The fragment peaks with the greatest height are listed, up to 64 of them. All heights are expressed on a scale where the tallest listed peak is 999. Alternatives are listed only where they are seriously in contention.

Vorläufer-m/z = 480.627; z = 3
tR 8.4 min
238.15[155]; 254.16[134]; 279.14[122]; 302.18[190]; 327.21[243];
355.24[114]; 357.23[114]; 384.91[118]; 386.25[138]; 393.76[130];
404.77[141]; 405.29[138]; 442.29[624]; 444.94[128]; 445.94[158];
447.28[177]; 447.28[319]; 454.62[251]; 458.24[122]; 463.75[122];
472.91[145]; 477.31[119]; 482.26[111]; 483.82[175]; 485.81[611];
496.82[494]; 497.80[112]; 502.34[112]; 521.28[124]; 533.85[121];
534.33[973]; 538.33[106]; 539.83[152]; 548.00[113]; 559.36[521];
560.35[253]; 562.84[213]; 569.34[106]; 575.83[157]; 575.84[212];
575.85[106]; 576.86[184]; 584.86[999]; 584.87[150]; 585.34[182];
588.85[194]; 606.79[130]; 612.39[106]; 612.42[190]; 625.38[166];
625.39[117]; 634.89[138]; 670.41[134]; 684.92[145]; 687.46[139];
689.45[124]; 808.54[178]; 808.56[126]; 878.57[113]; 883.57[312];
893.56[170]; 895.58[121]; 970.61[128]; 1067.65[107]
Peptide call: ATVTPSPVKGKAKVG
Reliability: confident
Modified residues: none; Formula: C64H114N18O19; Intensity explained: 40%; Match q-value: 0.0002; Organism: Mus musculus
Identified fragments:
m/z 502.34: y5
m/z 559.36: y6
m/z 687.46: y7
m/z 393.76: y8 2+
m/z 883.57: y9
m/z 442.29: y9 2+
m/z 970.61: y10
m/z 485.81: y10 2+
m/z 1067.65: y11
m/z 534.33: y11 2+
m/z 584.86: y12 2+
m/z 684.92: y14 2+
m/z 569.34: b12 2+
m/z 575.85: y12-H2O 2+
m/z 625.38: y13-H2O 2+

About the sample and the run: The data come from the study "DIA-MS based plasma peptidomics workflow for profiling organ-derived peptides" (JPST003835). Sample source (organism): Mus musculus. Recorded for this sample: material: liver; extract: endogenous peptide extract. Digestion protocol: none (no protease). For these measurements the instrument was timsTOF HT.